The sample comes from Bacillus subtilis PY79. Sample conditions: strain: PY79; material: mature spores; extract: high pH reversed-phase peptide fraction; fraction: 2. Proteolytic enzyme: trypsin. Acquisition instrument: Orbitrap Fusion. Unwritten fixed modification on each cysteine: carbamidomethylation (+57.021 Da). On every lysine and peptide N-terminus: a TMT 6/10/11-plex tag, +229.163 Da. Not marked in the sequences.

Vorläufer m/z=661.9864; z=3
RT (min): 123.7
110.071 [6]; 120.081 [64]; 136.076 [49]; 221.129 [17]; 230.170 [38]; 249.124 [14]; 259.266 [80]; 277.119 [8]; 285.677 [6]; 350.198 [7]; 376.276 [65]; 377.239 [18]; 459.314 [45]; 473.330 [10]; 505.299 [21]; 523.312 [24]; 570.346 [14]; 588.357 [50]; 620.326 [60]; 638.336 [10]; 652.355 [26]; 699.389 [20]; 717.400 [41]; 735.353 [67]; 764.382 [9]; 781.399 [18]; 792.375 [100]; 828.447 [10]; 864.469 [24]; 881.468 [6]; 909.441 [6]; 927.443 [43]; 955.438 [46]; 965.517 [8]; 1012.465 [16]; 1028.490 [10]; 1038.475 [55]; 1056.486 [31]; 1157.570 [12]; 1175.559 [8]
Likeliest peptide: FQDN[Deamidated]GYTFEEM[Oxidation]K
Chance of being right: 0.99
Close rivals: none in contention
PTMs: deamidation on N4 and oxidation on M11; Chemical formula: C83[13C]8H132N16[15N]2O29S; Bond coverage: 11 of 11; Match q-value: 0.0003; Source protein: Aspartate-semialdehyde dehydrogenase (asd, Q04797); Taxon: Bacillus subtilis; Precursor neutral mass: 1982.937 Da
Explained peaks: 376.28: y1 | 523.31: y2 | 652.36: y3 | 781.40: y4 | 377.24: b1 | 505.30: b2 | 620.33: b3 | 735.35: b4 | 792.38: b5 | 955.44: b6 | 1056.49: b7 | 459.31: y2-CH4SO | 588.36: y3-CH4SO | 717.40: y4-CH4SO | 864.47: y5-CH4SO | 965.52: y6-CH4SO | 1175.56: y7-NH3 | 1038.48: b7-H2O | 764.38: a5 | 927.44: a6 | 1028.49: a7 | 221.13: internal TF-CO | 249.12: internal TF | 277.12: internal FE | 120.08: imm F | 136.08: imm Y | 230.17: intact tag